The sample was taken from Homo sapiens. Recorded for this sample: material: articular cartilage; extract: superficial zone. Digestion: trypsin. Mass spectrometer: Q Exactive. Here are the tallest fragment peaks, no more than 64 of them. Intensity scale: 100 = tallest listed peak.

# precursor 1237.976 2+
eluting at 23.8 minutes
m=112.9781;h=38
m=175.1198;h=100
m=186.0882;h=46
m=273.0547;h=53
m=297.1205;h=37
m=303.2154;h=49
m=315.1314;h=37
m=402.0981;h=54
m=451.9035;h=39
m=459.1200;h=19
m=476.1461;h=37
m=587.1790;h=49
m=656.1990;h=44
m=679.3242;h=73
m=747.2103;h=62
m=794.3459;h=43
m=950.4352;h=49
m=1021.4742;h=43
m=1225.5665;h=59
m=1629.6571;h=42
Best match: C(pyrocam)EEGQC(cam)VC(cam)DEGFAGVDC(cam)SEKR (moderate, 75%)
Observed mass: 2473.937 Da
Annotation: 175.12 y1, 303.22 y2, 679.32 y5, 794.35 y6, 950.44 y8, 1021.47 y9, 1225.57 y11, 1629.66 y14, 273.05 b2, 402.10 b3, 459.12 b4, 587.18 b5, 747.21 b6, 186.09 internal GQ, 297.12 internal EGQ-H2O, 315.13 internal EGQ